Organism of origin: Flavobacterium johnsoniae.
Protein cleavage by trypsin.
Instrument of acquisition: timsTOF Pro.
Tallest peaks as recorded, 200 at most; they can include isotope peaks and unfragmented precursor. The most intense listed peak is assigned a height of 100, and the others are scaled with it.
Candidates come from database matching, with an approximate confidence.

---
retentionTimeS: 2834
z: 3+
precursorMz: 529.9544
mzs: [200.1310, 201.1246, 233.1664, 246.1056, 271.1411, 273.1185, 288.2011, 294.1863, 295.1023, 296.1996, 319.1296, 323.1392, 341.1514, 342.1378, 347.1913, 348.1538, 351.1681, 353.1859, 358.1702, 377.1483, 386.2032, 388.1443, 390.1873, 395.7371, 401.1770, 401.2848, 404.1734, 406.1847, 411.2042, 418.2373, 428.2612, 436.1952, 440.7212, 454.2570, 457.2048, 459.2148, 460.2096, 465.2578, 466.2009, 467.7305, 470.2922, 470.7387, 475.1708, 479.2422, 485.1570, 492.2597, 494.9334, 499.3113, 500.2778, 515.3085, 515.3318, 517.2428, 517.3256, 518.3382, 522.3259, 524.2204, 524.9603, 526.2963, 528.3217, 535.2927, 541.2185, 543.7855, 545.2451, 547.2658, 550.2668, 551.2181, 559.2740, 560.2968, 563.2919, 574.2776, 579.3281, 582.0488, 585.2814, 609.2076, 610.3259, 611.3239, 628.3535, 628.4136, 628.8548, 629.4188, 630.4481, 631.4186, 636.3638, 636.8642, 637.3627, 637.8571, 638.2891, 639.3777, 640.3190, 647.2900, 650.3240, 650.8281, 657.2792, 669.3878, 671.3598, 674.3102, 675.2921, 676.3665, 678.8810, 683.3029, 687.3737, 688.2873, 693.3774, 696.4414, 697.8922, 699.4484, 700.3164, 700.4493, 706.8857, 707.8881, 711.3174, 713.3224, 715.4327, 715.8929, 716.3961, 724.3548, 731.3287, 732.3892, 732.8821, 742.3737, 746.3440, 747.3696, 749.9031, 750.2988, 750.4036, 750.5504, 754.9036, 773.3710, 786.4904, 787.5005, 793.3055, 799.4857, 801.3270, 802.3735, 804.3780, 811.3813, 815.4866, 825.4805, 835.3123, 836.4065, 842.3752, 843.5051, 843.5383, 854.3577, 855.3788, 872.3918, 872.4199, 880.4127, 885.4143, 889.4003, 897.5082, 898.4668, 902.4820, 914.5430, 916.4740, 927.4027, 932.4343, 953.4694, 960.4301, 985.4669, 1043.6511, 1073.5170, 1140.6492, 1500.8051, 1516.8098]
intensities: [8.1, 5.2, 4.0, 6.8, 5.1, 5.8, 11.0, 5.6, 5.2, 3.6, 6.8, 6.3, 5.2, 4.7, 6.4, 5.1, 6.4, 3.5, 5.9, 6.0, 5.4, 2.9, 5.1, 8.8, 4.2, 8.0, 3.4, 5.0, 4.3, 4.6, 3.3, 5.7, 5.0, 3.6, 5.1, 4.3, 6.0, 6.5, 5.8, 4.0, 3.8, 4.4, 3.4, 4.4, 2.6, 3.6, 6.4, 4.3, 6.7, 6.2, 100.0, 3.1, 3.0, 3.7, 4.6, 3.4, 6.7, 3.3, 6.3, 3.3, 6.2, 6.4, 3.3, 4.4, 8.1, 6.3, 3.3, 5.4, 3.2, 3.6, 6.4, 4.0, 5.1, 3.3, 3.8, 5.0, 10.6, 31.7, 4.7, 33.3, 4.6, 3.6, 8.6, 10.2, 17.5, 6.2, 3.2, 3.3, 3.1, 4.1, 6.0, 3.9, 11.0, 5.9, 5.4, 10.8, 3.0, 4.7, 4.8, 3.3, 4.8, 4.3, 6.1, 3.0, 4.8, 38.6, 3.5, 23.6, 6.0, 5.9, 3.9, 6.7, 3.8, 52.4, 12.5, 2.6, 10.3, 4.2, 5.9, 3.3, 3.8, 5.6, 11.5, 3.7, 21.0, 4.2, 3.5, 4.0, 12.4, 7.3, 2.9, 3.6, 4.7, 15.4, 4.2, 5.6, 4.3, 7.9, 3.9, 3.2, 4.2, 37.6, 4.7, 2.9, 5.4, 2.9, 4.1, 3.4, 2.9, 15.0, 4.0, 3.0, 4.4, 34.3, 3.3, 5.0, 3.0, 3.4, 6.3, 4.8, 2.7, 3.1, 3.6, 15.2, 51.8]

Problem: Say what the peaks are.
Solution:
- y2 +LR, 288.2011
- y3 +L, 401.2848
- y4 +N, 515.3318
- y5 +L, 628.4136
- y6 +A, 699.4484
- y7 +S, 786.4904
- y8 +G, 843.5051
- y9 +A, 914.5430
- y11(2+) +DK, 579.3281
- y12(2+) +N, 636.3638
- y15 +SGT, 1516.8098
- b7, 674.3102
- b9 +AG, 802.3735
- b10 +S, 889.4003
- b11 +A, 960.4301
- b12 +L, 1073.5170
- y8-18, 825.4805
- y9-17, 897.5082
- y11-17, 1140.6492
- y14-17(2+), 706.8857
- y15-18(2+), 749.9031
- y15-17(2+), 750.4036
- b7-17, 657.2792
- b10-18(2+), 436.1952
- b13-18(2+), 585.2814
- internal GTN, 273.1185
- internal NDK, 358.1702
- internal SALN, 386.2032
- internal GTND, 388.1443
- y12(2+) iso1, 636.8642
- y6 iso1, 700.4493
- y7 iso1, 787.5005

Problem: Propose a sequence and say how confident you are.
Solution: ASGTNDKAGSALNLLR
Match confidence: high, 99%
Not ruled out: -

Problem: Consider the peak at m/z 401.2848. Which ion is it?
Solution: At m/z 401.2848: y3, corresponding to the last 3 residues (LLR), charge 1+.